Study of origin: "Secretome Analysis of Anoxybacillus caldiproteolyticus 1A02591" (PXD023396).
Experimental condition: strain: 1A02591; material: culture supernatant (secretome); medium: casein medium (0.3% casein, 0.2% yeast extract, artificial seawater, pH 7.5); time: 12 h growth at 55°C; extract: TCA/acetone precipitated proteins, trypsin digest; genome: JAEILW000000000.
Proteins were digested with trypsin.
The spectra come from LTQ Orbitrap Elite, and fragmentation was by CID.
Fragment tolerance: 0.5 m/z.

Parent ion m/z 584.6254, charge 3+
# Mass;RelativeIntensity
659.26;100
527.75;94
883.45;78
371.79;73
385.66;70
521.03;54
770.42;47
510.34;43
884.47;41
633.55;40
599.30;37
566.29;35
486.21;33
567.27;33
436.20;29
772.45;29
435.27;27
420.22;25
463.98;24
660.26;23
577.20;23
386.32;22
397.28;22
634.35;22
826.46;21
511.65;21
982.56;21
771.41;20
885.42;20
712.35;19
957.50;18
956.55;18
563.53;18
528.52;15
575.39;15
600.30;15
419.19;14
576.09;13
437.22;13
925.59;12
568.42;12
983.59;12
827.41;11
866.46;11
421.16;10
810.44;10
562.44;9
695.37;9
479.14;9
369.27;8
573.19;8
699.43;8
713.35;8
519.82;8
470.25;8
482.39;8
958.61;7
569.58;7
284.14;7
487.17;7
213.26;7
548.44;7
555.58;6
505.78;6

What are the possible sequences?
AREEFHVGNLYFNR
Confidence: 0.99

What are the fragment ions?
y3 +FNR	436.20
y4 +Y	599.30
y5 +L	712.35
y6 +N	826.46
y7 +G	883.45
y8 +V	982.56
b4	486.21
b6 +FH	770.42
b6^2	385.66
b7^2 +V	435.27
b8^2 +G	463.98
b9^2 +N	521.03
b10^2 +L	577.20
b11^2 +Y	659.26
y3-NH3	419.19
y5-NH3	695.37
y7-NH3	866.46
b4 M+1	487.17
y4 M+1	600.30
y5 M+1	713.35
b6 M+1	771.41
y6 M+1	827.41
y7 M+1	884.47
y8 M+1	983.59